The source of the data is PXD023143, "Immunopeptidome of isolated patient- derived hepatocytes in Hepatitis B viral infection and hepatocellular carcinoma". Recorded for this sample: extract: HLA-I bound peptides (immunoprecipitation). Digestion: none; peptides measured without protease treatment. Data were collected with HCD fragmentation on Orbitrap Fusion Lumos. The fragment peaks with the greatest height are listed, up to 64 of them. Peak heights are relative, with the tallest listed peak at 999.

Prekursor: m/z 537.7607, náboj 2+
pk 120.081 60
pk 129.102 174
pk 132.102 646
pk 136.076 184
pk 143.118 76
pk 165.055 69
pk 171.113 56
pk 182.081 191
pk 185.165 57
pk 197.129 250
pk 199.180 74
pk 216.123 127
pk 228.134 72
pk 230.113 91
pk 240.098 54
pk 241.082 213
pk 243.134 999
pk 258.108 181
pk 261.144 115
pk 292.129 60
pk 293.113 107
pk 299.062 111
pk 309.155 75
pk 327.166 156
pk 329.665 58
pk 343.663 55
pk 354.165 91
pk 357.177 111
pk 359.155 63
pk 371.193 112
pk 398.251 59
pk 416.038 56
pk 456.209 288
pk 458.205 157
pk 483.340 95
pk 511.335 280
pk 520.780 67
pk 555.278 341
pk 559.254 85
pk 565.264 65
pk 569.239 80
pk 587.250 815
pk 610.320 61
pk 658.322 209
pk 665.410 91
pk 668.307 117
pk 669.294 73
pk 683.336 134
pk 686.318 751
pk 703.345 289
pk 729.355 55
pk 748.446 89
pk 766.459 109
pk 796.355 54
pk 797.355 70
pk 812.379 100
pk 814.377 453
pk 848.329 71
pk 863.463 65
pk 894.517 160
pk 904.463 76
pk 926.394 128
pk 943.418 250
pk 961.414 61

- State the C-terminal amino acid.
  Leucine or isoleucine [L/I].

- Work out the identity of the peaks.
  132.102 [y1]; 228.134 [int VQ]; 230.113 [int TQ]; 240.098 [int QE-H2O]; 243.134 [y2-H2O]; 258.108 [int QE]; 261.144 [y2]; 309.155 [int PTQ-H2O]; 327.166 [int PTQ]; 357.177 [int QEV]; 359.155 [int TQE]; 371.193 [y3-H2O]; 456.209 [int PTQE]; 458.205 [b4]; 555.278 [int PTQEV]; 559.254 [a5]; 569.239 [b5-H2O]; 587.250 [b5]; 658.322 [a6]; 668.307 [b6-H2O]; 669.294 [b6-NH3]; 683.336 [int PTQEVQ]; 686.318 [b6]; 797.355 [b7-NH3]; 814.377 [b7]; 926.394 [b8-NH3]; 943.418 [b8]

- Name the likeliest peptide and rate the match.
  MPTQEVQEL
Posterior probability: 0.95

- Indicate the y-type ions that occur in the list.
  y1 and y2.